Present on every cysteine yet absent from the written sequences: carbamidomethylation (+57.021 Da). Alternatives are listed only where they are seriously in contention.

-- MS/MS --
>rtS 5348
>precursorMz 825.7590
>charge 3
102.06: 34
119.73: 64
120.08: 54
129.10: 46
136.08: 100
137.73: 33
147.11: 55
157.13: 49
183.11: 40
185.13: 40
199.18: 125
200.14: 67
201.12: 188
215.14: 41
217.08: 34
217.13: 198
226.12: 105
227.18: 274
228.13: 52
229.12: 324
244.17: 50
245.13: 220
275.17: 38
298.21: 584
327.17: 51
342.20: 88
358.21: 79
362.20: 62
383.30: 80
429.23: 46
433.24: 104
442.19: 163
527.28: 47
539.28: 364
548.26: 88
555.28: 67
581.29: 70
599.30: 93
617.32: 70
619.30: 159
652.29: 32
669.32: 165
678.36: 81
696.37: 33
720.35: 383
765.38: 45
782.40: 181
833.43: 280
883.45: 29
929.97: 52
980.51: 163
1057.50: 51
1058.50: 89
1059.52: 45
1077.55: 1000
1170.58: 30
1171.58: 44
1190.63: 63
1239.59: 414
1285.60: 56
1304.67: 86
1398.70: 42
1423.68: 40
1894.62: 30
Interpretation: VELSSTPQTDINLPFITADASGAK (99%)
PTMs: none; Chemical formula: C108H175N27O39; Theoretical neutral mass: 2474.2540 Da; Precursor error: +0.5 ppm; Intensity explained: 67%; Backbone bonds with an ion: 17 of 23; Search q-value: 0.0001; Source protein: Uncharacterized protein (AXG93_1962s1700, A0A176WF98); Precursor neutral mass: 2474.255 Da; Stretches of unproven order: V1-E2, S5-T6, P7-D10, G22-A23
Peak assignments:
imm. E 102.06
imm. F 120.08
y1-18 129.10
y1 147.11
y2-18 200.14
a2 201.12
int IT 215.14
int TD 217.08
int PF-28 217.13
int PQ 226.12
int IN 228.13
b2 229.12
int PF 245.13
y3 275.17
int TPQ 327.17
b3 342.20
int LPF 358.21
y4 362.20
b4 429.23
y5 433.24
int PQTD 442.19
y11(2+) 539.28
y6 548.26
int PQTDI 555.28
b6-18 599.30
b6 617.32
y7 619.30
int PQTDIN 669.32
y8 720.35
y9 833.43
y18(2+) 929.97
y10 980.51
b10 1058.50
y11 1077.55
b11 1171.58
y12 1190.63
y13 1304.67
b13 1398.70

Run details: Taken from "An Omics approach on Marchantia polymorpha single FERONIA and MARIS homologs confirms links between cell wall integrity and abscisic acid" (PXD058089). Sample organism: Marchantia polymorpha. Recorded for this sample: run type: fraction series; material: thallus with rhizoids; pooled conditions: Tak-1, Tak-2, Mpfer-1, Mpmri-1; extract: strong cation exchange fractionation; fraction: SCX fraction 5. The peptides come from proteins digested with trypsin. MS instrument: Q Exactive Plus | fragmentation: HCD.